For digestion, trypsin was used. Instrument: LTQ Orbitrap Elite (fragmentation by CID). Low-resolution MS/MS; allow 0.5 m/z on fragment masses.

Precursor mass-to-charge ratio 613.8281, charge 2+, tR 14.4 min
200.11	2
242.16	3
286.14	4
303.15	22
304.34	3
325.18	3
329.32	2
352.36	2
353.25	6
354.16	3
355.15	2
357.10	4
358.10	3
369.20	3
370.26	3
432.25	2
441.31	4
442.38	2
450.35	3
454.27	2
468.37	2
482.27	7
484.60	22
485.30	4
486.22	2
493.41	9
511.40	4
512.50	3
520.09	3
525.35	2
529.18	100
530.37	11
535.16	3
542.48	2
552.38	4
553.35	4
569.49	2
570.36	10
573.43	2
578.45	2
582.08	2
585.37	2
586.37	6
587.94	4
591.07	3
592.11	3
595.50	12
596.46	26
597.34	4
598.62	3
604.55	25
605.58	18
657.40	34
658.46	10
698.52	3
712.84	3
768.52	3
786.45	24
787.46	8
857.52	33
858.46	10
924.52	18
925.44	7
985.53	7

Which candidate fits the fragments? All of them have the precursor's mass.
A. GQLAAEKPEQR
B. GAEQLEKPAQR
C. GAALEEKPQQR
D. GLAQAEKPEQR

Selected: D, GLAQAEKPEQR. Count the b and y ions that match: 13 for A, 4 for B, 5 for C and 16 for D.

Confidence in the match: 99%
Fragment ions: 242.16 is b3, 286.14 is y2-NH3, 303.15 is y2, 353.25 is b4-NH3, 370.26 is b4, 432.25 is y3, 441.31 is b5, 493.41 is y8^2, 529.18 is y4, 530.37 is y4 13C, 552.38 is b6-H2O, 553.35 is b6-NH3, 570.36 is b6, 585.37 is y10^2, 657.40 is y5, 658.46 is y5 13C, 698.52 is b7, 768.52 is y6-H2O, 786.45 is y6, 787.46 is y6 13C, 857.52 is y7, 858.46 is y7 13C, 924.52 is b9, 925.44 is b9 13C, 985.53 is y8